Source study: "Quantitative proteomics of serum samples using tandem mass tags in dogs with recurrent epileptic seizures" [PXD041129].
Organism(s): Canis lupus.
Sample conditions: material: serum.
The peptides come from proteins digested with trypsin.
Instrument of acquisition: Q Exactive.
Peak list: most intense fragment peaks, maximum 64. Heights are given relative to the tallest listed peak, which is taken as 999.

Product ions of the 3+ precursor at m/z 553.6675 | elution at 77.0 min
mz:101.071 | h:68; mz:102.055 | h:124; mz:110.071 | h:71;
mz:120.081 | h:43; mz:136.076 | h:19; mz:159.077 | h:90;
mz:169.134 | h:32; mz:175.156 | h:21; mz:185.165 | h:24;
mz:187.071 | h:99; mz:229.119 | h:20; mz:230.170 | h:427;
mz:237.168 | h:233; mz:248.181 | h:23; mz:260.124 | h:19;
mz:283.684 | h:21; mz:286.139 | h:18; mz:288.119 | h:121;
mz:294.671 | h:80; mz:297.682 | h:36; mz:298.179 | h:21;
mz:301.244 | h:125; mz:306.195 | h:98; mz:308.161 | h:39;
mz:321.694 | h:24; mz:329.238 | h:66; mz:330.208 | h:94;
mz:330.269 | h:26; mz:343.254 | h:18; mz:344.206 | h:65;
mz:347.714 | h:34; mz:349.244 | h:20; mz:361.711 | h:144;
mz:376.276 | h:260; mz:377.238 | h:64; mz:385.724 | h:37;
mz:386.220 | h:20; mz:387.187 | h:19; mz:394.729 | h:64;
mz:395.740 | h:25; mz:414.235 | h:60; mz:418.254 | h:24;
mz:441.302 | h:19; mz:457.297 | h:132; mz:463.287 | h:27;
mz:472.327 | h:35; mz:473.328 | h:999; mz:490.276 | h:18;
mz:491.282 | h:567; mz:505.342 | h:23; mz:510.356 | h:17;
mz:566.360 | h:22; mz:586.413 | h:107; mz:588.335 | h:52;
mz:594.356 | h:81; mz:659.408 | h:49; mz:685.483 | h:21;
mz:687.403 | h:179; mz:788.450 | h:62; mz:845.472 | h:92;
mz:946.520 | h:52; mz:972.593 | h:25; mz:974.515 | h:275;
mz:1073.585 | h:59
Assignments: y1 at 376.276; y2 at 473.328; y2++ at 237.168; y3 at 586.413; y4 at 685.483; y7 at 972.593; b1 at 377.238; b2 at 491.282; b3 at 588.335; b4 at 687.403; b5 at 788.450; b6 at 845.472; b7 at 974.515; b8 at 1073.585; a1 at 349.244; a2 at 463.287; a4 at 659.408; a7 at 946.520; internal-TG at 159.077; internal-GE at 187.071; internal-EV at 229.119; internal-GEV at 286.139; internal-TGE at 288.119; internal-PVT at 298.179; internal-VTGE at 387.187; imm E at 102.055; imm F at 120.081; tag ion at 230.170
Sequence: [TMT6plex]-FNPVTGEVLPK[TMT6plex]
Match confidence: 99%
Mods: a TMT 6/10/11-plex tag on the N-terminus and a TMT 6/10/11-plex tag on K11 | Formula: C72[13C]8H129N15[15N]2O20 | Intensity explained: 71% | Precursor neutral mass: 1657.981 Da